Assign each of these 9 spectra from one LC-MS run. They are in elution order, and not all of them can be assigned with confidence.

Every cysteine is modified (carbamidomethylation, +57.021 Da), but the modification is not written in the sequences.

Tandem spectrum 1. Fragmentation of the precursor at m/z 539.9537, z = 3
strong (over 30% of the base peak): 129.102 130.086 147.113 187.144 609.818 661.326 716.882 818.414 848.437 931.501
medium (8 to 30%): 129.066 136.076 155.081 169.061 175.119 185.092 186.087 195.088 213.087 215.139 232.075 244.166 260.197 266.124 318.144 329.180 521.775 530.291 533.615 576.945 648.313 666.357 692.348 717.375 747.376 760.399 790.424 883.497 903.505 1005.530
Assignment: GQTINVGSKDDVSAVK (90%)
Chemical formula: C67H116N20O26; Neutral mass: 1616.839 Da; Order not shown by the fragments: G1-Q2, N5-V6, G7-V15
Matched peaks:
147.113: y1
129.102: y1-18
130.086: y1-17
716.882: y14^2
609.818: y12^2
186.087: b2
169.061: b2-17
1005.530: y10
666.357: y13^2
329.180: internal TIN

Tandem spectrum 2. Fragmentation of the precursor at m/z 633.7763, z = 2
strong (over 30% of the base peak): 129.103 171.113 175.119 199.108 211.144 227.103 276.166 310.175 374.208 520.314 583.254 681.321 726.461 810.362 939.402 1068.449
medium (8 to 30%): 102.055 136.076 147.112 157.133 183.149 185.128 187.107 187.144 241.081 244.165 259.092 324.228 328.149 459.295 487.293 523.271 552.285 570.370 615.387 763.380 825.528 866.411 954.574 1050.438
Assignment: no peptide assigned
Neutral mass: 1265.538 Da

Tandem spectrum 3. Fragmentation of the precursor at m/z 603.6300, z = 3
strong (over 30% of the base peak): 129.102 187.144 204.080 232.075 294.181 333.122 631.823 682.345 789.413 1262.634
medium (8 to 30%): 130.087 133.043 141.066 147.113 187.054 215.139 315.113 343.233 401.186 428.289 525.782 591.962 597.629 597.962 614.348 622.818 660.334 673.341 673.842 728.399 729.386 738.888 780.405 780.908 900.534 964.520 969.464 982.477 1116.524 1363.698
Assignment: no confident match
Neutral mass: 1807.868 Da

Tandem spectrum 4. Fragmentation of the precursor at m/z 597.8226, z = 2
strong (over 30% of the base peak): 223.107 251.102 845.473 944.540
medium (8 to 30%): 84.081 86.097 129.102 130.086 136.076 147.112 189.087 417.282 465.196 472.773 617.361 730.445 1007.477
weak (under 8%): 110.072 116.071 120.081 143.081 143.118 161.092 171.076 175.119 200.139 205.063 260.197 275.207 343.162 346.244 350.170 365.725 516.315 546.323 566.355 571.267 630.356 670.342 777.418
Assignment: unknown
Neutral mass: 1193.631 Da

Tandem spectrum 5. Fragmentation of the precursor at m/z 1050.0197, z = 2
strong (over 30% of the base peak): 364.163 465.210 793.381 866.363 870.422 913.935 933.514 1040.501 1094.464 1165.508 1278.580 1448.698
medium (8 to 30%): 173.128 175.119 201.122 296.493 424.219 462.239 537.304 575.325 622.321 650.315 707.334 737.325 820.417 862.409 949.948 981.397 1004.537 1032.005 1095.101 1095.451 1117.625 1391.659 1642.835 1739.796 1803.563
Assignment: unassigned
Neutral mass: 2098.025 Da

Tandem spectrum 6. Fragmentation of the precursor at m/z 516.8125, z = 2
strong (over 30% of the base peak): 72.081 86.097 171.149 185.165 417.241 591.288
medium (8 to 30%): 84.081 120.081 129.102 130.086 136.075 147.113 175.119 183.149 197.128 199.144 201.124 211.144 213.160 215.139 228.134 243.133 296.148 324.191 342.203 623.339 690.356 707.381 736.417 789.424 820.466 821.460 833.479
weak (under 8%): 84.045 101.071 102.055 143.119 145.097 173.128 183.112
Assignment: VVPLFETVK isolated at M+1 (75%)
Neutral mass: 1031.610 Da (M+1 peak)
Matched peaks:
86.097: L/I immonium
72.081: V immonium
171.149: a2
417.241: y7^2
183.149: internal PL-28
623.339: y5
833.479: y7
129.102: y1-18
147.113: y1
199.144: b2
736.417: y6
120.081: F immonium
211.144: internal PL
201.124: internal TV
197.128: internal VP
130.086: y1-17
84.081: K-17 immonium
102.055: E immonium
183.112: internal TV-18
84.045: E-18 immonium
173.128: internal TV-28

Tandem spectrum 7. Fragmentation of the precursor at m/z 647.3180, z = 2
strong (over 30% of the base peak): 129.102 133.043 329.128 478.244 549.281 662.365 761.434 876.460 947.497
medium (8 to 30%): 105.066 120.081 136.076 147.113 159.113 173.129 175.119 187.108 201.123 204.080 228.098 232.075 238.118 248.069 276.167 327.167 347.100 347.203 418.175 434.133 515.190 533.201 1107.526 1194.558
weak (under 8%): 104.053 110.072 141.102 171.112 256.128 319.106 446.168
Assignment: VSCADILAM[Oxidation]AAR (95%)
Chemical formula: C52H92N16O18S2; Neutral mass: 1292.621 Da; Order not shown by the fragments: I6-A11
Matched peaks:
876.460: y8
947.497: y9
761.434: y7
133.043: C(cam) immonium
329.128: b3-18
1107.526: y10
347.100: internal CAD
187.108: b2
175.119: y1
159.113: a2
248.069: internal SC
1194.558: y11
232.075: internal CA
533.201: b5
204.080: internal CA-28
434.133: internal SCAD
515.190: b5-18
418.175: b4
104.053: M immonium
319.106: internal SCA

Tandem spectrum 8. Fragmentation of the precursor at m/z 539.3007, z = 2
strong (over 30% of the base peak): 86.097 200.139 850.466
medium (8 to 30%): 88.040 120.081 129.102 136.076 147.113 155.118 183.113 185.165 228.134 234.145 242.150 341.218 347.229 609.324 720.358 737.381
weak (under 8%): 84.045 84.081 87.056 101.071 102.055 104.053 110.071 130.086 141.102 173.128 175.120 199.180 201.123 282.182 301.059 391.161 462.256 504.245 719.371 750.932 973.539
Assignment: unknown
Neutral mass: 1076.587 Da

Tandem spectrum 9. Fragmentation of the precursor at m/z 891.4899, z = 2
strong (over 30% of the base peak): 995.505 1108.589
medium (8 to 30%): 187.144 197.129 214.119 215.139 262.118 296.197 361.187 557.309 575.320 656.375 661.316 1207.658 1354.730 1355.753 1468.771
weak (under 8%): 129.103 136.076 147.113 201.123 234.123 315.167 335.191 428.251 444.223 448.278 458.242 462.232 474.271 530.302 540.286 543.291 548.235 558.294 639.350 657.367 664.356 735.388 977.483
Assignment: LTVNFVLPYTSELTGK (99%)
Chemical formula: C83H132N18O25; Neutral mass: 1780.965 Da; Order not shown by the fragments: L1-T2, P8-Y9, T10-G15
Matched peaks:
995.505: y9
1108.589: y10
1207.658: y11
361.187: internal VNF
197.129: b2-18
215.139: b2
296.197: b3-18
1354.730: y12
1468.771: y13
575.320: b5
214.119: internal VN
262.118: internal NF
187.144: a2
656.375: b6-18
557.309: b5-18
129.103: y1-18
558.294: b5-17
735.388: y7
136.076: Y immonium
428.251: b4
201.123: internal TV
474.271: internal NFVL
462.232: internal TVNF
234.123: internal NF-28
657.367: b6-17
315.167: internal TVN
147.113: y1

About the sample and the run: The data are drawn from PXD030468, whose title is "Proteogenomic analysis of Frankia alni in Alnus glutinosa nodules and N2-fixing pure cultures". Pellets lysed in LDS buffer with bead-beating, short SDS-PAGE, single-band in-gel reduction, iodoacetamide alkylation and trypsin digestion. NanoLC C18 60 min gradient on a Q Exactive HF, Top20 data-dependent acquisition, spectral counting. Digestion of the proteins employed trypsin. The measurements were made on Q Exactive HF.